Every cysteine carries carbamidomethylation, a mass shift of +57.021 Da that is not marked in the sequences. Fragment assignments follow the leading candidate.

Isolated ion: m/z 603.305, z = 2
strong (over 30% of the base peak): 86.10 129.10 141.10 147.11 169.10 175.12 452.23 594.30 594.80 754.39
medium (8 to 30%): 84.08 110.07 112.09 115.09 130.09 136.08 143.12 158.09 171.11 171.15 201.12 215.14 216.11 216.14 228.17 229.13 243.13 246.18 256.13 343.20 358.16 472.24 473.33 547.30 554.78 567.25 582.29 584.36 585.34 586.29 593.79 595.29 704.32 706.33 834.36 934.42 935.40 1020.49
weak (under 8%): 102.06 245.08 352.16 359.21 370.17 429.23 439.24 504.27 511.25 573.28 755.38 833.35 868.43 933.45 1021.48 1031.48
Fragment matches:
86.10,immonium L/I
112.09,immonium R-NH3
136.08,immonium Y
141.10,a2
158.09,y1-NH3
169.10,b2
175.12,y1
256.13,b3
352.16,b4-H2O
370.17,b4
452.23,y3
554.78,y9^2
567.25,y4
594.30,p-H2O^2
594.80,p-NH3^2
706.33,y5-NH3
754.39,b7
868.43,b8
933.45,y7-NH3
1020.49,y8-NH3
Potential peptides: {"(+26.02)-AASNLRDNYR": "85%", "none of these": "15%"}
Calculated monoisotopic mass: 1204.5949 Da
Bond coverage: 8 of 9
Protein match: Protein disulfide-isomerase A3 (Pdia3, P27773)
Position in protein: 174-183
Species: Mus musculus
Precursor neutral mass: 1204.595 Da

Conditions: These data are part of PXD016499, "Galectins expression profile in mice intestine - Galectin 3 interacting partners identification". Organism: Mus musculus. The sample: strain: C57BL/6; material: jejunum enterocytes. Proteolysis was carried out with trypsin. Acquired with HCD fragmentation.